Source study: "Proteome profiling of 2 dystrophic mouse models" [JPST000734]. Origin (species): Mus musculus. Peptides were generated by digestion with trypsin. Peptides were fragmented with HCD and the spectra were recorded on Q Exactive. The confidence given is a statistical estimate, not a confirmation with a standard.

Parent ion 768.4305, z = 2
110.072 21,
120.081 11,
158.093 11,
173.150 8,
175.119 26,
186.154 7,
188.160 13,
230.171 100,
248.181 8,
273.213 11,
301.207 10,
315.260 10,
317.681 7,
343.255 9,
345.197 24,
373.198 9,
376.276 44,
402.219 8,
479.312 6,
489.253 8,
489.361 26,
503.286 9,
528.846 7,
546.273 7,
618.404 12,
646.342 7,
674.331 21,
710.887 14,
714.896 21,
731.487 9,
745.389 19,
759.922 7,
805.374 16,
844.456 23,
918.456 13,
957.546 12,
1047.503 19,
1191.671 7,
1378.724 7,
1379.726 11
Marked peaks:
- y1, 376.276
- y2, 489.361
- y3, 618.404
- y4, 731.487
- y9, 1191.671
- b1, 345.197
- b2, 402.219
- b3, 489.253
- b4, 546.273
- b5, 674.331
- b6, 805.374
- b7, 918.456
- b8, 1047.503
- a5, 646.342
- prec-NH3²⁺, 759.922
- cleaved tag, 230.171
Possible sequences: {"(+229.16)-DGSGQMLEIK(+229.16)": "secure, 99%"}
PTMs: a TMT 6/10/11-plex tag on the N-terminus and a TMT 6/10/11-plex tag on K10 | Molecular formula: C60[13C]8H116N14[15N]2O21S | Calculated mass: 1534.8431 Da | Intensity explained: 53% | Source protein: Xin actin-binding repeat-containing protein 2 (Xirp2, Q4U4S6) | Residues: 517-526 | Taxon: Mus musculus